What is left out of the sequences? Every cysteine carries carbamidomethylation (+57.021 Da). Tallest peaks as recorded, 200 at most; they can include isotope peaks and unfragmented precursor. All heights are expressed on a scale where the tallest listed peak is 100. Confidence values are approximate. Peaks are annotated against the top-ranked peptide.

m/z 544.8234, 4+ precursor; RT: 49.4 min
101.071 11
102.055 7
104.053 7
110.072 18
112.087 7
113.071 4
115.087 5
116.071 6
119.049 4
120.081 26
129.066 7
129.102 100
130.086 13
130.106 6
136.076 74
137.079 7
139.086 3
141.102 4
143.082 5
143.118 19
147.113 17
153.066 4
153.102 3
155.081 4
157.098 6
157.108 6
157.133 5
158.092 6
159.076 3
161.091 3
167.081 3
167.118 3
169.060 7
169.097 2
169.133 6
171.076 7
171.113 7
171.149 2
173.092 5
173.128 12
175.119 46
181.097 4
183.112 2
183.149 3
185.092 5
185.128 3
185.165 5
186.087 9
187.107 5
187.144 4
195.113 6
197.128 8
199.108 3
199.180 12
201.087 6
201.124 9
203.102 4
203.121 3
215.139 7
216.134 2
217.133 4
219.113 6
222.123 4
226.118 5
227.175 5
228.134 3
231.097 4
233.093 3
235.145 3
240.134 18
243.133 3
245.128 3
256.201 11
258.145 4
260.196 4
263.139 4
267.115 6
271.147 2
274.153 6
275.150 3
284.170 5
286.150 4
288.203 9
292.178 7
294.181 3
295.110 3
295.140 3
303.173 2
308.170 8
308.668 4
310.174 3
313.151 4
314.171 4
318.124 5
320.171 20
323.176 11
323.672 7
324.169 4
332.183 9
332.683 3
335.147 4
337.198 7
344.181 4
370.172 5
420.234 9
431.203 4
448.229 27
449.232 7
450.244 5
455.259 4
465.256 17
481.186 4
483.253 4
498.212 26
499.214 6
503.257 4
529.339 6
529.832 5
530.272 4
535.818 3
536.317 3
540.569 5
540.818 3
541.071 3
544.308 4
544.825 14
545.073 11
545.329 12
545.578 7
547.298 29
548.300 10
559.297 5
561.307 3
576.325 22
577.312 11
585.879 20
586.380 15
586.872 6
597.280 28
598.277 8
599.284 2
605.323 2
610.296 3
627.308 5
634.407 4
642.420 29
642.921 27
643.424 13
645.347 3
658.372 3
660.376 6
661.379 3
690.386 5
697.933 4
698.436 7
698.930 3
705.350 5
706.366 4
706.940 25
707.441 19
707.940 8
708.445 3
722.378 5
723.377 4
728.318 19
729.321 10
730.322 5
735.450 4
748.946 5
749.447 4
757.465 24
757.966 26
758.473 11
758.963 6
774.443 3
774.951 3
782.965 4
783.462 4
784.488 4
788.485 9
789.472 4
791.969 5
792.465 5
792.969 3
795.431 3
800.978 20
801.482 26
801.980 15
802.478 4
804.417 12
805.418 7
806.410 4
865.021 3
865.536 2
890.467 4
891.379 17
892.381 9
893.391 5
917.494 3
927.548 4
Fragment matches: 175.119 y1 +R, 303.173 y2 +Q, 450.244 y3 +F, 547.298 y4 +P, 274.153 y4^2+, 660.376 y5 +L, 788.485 y6 +K, 529.339 y8^2+ +IR, 585.879 y9^2+ +L, 642.420 y10^2+ +L, 706.940 y11^2+ +E, 757.465 y12^2+ +T, 800.978 y13^2+ +S, 865.021 y14^2+ +K, 320.171 b2 +RY, 448.229 b3 +Q, 576.325 b4 +K, 332.183 b5^2+ +S, 157.108 y1-H2O, 158.092 y1-NH3, 286.150 y2-NH3, 530.272 y4-NH3, 927.548 y7-NH3, 697.933 y11-H2O^2+, 698.436 y11-NH3^2+, 748.946 y12-NH3^2+, 791.969 y13-H2O^2+, 431.203 b3-NH3, 559.297 b4-NH3, 645.347 b5-H2O, 323.176 b5-H2O^2+, 323.672 b5-NH3^2+, 292.178 a2, 420.234 a3, 540.569 precursor-NH3^4+, 544.825 precursor^4+, 199.180 LL-CO internal, 203.102 TE-CO internal, 215.139 EL-CO internal, 216.134 KS internal, 217.133 PF-CO internal, 227.175 LL internal, 231.097 TE internal, 243.133 EL internal, 245.128 PF internal, 344.181 TEL internal, 101.071 immonium Q, 102.055 immonium E, 112.087 immonium R-NH3, 120.081 immonium F, 136.076 immonium Y, 137.079 immonium Y isotope, 332.683 b5^2+ isotope, 449.232 b3 isotope, 540.818 precursor-NH3^4+ isotope, 541.071 precursor-NH3^4+ 2nd isotope, 545.073 precursor^4+ isotope, 545.329 precursor^4+ 2nd isotope, 545.578 precursor^4+ 3rd isotope, 548.300 y4 isotope, 586.380 y9^2+ isotope, 642.921 y10^2+ isotope, 643.424 y10^2+ 2nd isotope, 661.379 y5 isotope, 707.441 y11^2+ isotope, 707.940 y11^2+ 2nd isotope, 708.445 y11^2+ 3rd isotope, 749.447 y12-NH3^2+ isotope, 757.966 y12^2+ isotope, 758.473 y12^2+ 2nd isotope, 792.465 y13-H2O^2+ isotope, 792.969 y13-H2O^2+ 2nd isotope, 801.482 y13^2+ isotope, 801.980 y13^2+ 2nd isotope, 802.478 y13^2+ 3rd isotope
Proposed peptide: RYQKSTELLIRKLPFQR
Certainty: 99%
Formula: C99H166N30O25; Monoisotopic mass: 2175.2640 Da; Error: +0.2 ppm; Stretches of unproven order: R1-Y2, I10-R11

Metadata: The sample is from Homo sapiens. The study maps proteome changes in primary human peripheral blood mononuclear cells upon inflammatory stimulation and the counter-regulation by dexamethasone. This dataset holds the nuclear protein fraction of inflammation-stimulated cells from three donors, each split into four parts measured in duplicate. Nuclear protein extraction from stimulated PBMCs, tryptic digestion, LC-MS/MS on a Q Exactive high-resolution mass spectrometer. The sample: material: peripheral blood mononuclear cells; treatment: inflammatory stimulation; extract: nuclear proteins; method: Q Exactive LC-MS/MS. Protease: trypsin. Tandem mass spectra were obtained by HCD.